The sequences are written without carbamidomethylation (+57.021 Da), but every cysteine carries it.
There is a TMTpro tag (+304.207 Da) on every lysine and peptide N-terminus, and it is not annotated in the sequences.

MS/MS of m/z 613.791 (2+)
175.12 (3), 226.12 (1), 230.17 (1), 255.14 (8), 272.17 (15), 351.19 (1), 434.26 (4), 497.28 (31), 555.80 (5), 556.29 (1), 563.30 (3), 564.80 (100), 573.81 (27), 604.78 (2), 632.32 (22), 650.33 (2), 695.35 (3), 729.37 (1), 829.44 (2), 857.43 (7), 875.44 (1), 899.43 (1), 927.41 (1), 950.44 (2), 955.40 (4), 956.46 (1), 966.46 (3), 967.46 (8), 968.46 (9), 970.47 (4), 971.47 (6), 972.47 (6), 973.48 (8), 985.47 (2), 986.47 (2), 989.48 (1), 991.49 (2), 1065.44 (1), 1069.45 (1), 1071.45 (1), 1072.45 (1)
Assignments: 175.12 = y1 +R | 272.17 = y2 +P | 497.28 = y4 +PQ | 434.26 = b1 +E | 563.30 = b2 +E | 955.40 = b5 +S[Phospho]PQ | 255.14 = y2-NH3 | 695.35 = y6-H3PO4 | 632.32 = b3-H3PO4 | 729.37 = b4-H3PO4 | 857.43 = b5-H3PO4 | 927.41 = a5 | 564.80 = p-H3PO4 2+ | 604.78 = p-H2O 2+ | 226.12 = internal-PQ
Proposed peptide: EES[Phospho]PQPR - firm
PTMs: phosphorylation on S3
Protein's organism: Homo sapiens
Residues whose order the peaks leave open: P4-Q5

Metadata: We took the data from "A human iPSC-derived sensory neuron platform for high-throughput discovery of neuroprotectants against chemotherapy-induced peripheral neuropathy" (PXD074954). Origin (species): Homo sapiens. SDS lysis, reduction/alkylation, methanol/chloroform precipitation, Lys-C/trypsin digestion, Fe-NTA phosphopeptide enrichment, TMTpro 18plex labelling, high-pH reversed-phase fractionation into 24 fractions, LC-MS/MS on Orbitrap Ascend. Sample conditions: run type: fraction series; extract: Fe-NTA phosphopeptide enrichment; fraction: 5. Proteins were proteolysed with trypsin. Measured on Orbitrap Ascend (HCD).